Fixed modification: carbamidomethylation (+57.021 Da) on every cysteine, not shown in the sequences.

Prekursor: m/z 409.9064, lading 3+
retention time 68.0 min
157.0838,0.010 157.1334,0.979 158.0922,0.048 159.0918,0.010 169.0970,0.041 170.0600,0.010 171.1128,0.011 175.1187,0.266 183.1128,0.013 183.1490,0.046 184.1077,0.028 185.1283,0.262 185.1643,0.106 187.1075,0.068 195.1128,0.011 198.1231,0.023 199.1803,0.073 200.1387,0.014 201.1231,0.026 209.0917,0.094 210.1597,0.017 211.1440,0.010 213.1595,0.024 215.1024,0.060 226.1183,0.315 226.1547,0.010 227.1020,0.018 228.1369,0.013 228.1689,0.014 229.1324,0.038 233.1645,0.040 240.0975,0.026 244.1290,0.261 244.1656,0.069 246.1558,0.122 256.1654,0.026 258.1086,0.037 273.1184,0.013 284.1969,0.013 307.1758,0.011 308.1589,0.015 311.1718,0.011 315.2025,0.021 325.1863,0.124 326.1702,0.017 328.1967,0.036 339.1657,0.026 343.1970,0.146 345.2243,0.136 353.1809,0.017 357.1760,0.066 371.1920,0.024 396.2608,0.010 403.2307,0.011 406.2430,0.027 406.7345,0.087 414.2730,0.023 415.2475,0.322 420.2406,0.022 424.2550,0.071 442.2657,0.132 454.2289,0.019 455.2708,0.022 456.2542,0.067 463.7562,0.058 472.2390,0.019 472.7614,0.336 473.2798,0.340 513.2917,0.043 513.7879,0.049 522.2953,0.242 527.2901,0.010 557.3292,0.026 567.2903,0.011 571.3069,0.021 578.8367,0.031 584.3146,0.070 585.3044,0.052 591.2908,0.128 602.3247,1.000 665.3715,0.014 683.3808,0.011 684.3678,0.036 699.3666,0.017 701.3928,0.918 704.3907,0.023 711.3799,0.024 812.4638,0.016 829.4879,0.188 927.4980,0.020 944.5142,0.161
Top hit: ALVDKVEQVAR [0.99]
Monoisotopic mass: 1226.6983 Da; Matched intensity: 81%; Bond coverage: 10 of 10; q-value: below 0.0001; Protein: AAA+ ATPase domain-containing protein (SPO1934, Q5LS36); Residues: 285-295; Protein's organism: Ruegeria pomeroyi; Precursor neutral mass: 1226.697 Da
Annotated peaks:
| m/z | ion |
|---|---|
| 175.1187 | y1 |
| 246.1558 | y2 |
| 345.2243 | y3 |
| 473.2798 | y4 |
| 602.3247 | y5 |
| 701.3928 | y6 |
| 829.4879 | y7 |
| 415.2475 | y7^2+ |
| 944.5142 | y8 |
| 472.7614 | y8^2+ |
| 522.2953 | y9^2+ |
| 578.8367 | y10^2+ |
| 185.1283 | b2 |
| 284.1969 | b3 |
| 158.0922 | y1-17 |
| 229.1324 | y2-17 |
| 328.1967 | y3-17 |
| 455.2708 | y4-18 |
| 456.2542 | y4-17 |
| 584.3146 | y5-18 |
| 585.3044 | y5-17 |
| 683.3808 | y6-18 |
| 684.3678 | y6-17 |
| 812.4638 | y7-17 |
| 406.2430 | y7-18^2+ |
| 406.7345 | y7-17^2+ |
| 463.7562 | y8-18^2+ |
| 513.2917 | y9-18^2+ |
| 157.1334 | a2 |
| 171.1128 | int VA |
| 185.1643 | int LV-28 |
| 187.1075 | int VD-28 |
| 213.1595 | int LV |
| 215.1024 | int VD |
| 228.1689 | int KV |
| 240.0975 | int EQ-18 |
| 244.1290 | int DK |
| 258.1086 | int EQ |
| 339.1657 | int VEQ-18 |
| 343.1970 | int VDK |
| 357.1760 | int VEQ |
| 442.2657 | int VDKV |
| 472.2390 | int DKVE |

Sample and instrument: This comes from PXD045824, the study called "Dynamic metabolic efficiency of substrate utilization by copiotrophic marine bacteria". Organisms in this study: Alteromonas macleodii and Ruegeria pomeroyi DSS-3. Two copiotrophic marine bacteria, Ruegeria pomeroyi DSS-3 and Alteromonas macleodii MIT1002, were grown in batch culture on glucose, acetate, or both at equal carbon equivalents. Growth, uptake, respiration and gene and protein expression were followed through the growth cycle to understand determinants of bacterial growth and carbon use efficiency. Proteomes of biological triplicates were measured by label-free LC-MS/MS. The peptides result from digestion with trypsin. Instrument = Orbitrap Fusion.